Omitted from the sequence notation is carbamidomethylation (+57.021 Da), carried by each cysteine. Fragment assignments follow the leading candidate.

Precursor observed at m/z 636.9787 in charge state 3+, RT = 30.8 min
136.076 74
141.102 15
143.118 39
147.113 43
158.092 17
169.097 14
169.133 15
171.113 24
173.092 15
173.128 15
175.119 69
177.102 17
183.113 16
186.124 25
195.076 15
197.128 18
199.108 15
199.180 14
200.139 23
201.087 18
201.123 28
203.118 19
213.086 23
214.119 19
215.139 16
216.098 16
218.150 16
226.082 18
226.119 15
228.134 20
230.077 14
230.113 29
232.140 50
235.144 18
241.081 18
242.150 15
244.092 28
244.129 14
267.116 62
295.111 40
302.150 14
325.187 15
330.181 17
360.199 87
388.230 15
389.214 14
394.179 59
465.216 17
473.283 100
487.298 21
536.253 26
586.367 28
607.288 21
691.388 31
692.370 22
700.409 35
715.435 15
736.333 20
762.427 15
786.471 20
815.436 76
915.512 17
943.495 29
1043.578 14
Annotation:
175.119: y1 +R
232.140: y2 +G
360.199: y3 +Q
473.283: y4 +I
586.367: y5 +L
700.409: y6 +N
815.436: y7 +D
943.495: y8 +Q
295.111: b2 +M[Oxidation]F
394.179: b3 +V
465.216: b4 +A
536.253: b5 +A
607.288: b6 +A
736.333: b7 +E
158.092: y1-17
330.181: b3-64
267.116: a2
143.118: internal-VA-28
171.113: internal-VA
173.092: internal-AE-28
200.139: internal-NL-28
201.087: internal-AE
214.119: internal-AAA
216.098: internal-QD-28
228.134: internal-NL
230.077: internal-DN
230.113: internal-TQ
242.150: internal-IQ
244.092: internal-QD
Plausible peptides:
  M[Oxidation]FVAAAEETQDNLIQGR: confident
Formula: C80H129N23O29S
Monoisotopic mass: 1907.9047 Da
Precursor mass error: +5.0 ppm
Bonds covered: 14 of 16
Source protein: L-fucose isomerase C-terminal domain-containing protein (RIL182_01265, C7GDQ7)
Protein positions: 98-114

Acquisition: The sample originates from Roseburia intestinalis L1-82. The sample: strain: L1-82; genome: PRJNA30005; medium: YCFA with 0.5% glucose; time: mid-exponential phase. The protein sample was treated with trypsin for digestion. MS instrument: Q Exactive | fragmentation: HCD.